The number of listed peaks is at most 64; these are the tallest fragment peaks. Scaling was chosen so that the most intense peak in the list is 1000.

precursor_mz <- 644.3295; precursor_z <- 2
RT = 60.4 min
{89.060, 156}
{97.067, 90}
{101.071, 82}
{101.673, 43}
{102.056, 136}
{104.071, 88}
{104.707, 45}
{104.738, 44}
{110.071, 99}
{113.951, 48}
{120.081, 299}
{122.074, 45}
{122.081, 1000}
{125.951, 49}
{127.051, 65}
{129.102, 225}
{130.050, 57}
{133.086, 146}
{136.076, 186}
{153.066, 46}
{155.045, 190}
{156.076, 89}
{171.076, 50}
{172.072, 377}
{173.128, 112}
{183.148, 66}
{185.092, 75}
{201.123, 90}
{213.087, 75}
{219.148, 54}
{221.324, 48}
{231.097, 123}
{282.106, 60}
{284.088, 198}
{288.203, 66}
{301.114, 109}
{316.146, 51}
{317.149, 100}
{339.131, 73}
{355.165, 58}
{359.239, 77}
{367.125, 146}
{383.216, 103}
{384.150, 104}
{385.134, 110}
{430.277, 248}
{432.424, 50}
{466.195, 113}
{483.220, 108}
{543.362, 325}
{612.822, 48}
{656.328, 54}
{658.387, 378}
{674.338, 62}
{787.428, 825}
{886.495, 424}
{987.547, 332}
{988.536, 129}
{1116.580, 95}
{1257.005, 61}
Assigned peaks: 787.428 (y7) | 886.495 (y8) | 658.387 (y6) | 172.072 (b2) | 987.547 (y9) | 543.362 (y5) | 430.277 (y4) | 284.088 (b3-17) | 155.045 (b2-17) | 102.056 (E immonium) | 231.097 (int(ET)) | 173.128 (int(TV-28)) | 385.134 (b4-17) | 301.114 (b3) | 483.220 (b5-18) | 384.150 (b4-18) | 1116.580 (y10) | 201.123 (int(TV)) | 359.239 (y3) | 213.087 (int(ET-18)) | 288.203 (y2)
Candidate: GNETVEDIAARL
Confidence: almost certain
Modifications: none
Error: -1.7 ppm
Matched intensity: 51%
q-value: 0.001
Measured neutral mass: 1286.644 Da

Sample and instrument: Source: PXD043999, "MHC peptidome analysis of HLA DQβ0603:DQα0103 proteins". The biological material was derived from Homo sapiens. Experimental condition: material: EBV-transformed B cell line, HLA-DQ peptidome. Take into account that no protease digestion was applied to these peptides. MS instrument: Q Exactive | fragmentation: HCD.